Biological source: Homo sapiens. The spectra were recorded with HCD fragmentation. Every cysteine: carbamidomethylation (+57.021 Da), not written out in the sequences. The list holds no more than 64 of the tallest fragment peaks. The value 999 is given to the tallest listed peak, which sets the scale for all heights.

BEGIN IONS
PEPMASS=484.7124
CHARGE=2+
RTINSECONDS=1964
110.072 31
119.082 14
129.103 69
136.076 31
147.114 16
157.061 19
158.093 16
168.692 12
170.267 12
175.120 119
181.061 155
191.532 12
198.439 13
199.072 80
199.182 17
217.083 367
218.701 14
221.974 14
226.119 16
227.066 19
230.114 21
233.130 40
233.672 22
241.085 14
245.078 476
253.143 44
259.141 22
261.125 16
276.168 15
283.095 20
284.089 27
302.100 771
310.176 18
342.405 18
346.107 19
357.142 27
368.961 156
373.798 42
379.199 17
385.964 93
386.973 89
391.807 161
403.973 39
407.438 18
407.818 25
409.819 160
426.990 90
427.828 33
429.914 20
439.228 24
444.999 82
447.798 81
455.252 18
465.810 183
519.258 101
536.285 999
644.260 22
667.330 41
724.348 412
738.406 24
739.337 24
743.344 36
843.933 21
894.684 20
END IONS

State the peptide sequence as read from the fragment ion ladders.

Precursor record: m/z 484.7124 | charge 2+ | neutral mass 967.410 Da.

y series read C-terminus first; origin at water plus a proton (19.018):
y1 175.120: +156.102 = R
y2 276.168: +101.048 = T
y3 439.228: +163.060 = Y
y4 536.285: +97.057 = P
y5 667.330: +131.045 = M
y6 724.348: +57.018 = G
Step from the final y ion to the whole peptide (MH+): 244.07 = tentatively D + E, or M(+15.99) + P, order unknown

With a proton (1.007) as the starting point, the b ladder from the N-terminus reads:
b2 245.078: +244.071 = tentatively D + E, or M(+15.99) + P, order unknown
b3 302.100: +57.022 = G

Putting the steps together: <244.071>GMPYTR. This is not a full sequence.

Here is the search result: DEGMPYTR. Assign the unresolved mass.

244.071 = DE (calculated 244.070)
Total: 967.407 Da calculated, 967.410 Da from the precursor.

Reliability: very high, 99%
Peak labels:
175.120 y1
276.168 y2
439.228 y3
536.285 y4
667.330 y5
724.348 y6
245.078 b2
302.100 b3
158.093 y1-NH3
259.141 y2-NH3
519.258 y4-NH3
227.066 b2-H2O
284.089 b3-H2O
217.083 a2
233.130 internal PY-CO
261.125 internal PY
136.076 immonium Y